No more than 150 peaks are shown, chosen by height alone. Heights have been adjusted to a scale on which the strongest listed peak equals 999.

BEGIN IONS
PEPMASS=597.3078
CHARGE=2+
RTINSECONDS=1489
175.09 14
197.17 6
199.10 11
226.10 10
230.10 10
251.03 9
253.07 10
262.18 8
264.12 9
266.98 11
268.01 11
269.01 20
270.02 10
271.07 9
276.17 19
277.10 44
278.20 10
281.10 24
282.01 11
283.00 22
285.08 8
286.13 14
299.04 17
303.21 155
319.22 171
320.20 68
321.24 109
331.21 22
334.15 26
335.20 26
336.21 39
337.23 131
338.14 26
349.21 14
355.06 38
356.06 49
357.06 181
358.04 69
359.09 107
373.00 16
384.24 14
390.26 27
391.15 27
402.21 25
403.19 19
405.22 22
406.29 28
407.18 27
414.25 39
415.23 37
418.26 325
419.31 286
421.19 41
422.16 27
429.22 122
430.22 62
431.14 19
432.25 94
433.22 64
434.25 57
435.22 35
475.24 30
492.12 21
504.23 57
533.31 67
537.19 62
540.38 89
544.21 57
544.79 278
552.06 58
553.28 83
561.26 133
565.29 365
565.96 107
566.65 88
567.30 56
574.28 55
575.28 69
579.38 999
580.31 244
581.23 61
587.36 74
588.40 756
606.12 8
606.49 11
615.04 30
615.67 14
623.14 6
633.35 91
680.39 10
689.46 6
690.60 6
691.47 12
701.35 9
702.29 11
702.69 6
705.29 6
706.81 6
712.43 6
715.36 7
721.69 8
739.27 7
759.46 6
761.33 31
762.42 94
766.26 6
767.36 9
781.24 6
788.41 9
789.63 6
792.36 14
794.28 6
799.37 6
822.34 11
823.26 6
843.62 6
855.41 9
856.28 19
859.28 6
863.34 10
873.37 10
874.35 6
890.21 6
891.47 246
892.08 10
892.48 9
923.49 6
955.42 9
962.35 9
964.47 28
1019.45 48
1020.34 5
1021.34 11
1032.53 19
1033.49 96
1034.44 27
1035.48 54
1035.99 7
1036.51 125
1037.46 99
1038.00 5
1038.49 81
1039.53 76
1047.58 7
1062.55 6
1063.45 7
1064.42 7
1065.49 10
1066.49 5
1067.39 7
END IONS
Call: (+304.21)-QAEEEQR
Reliability: 99%
Modified residues: a TMTpro tag on the N-terminus | Formula: C42[13C]7H81N13[15N]2O19 | Theoretical neutral mass: 1192.6009 Da | Intensity explained: 21% | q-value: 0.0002 | Protein's organism: Streptomyces formicae
Interpreted peaks: 303.21 [y2], 405.22 [a1], 414.25 [y3-H2O], 432.25 [y3], 544.21 [y4-NH3], 561.26 [y4], 588.40 [precursor-H2O^2], 633.35 [b3], 761.33 [y6], 762.42 [b4], 891.47 [b5], 1019.45 [b6], 1020.34 [b6 iso1]

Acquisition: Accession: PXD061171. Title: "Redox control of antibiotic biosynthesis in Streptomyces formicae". The origin of the sample is Streptomyces formicae. Sample conditions: material: whole-cell biomass; medium: SFM agar; time: 5 days growth. Peptides were produced with trypsin as the protease. The instrument in this experiment was Orbitrap Eclipse; ions were fragmented by CID. Fragment masses are of low resolution, good to about 0.5 m/z.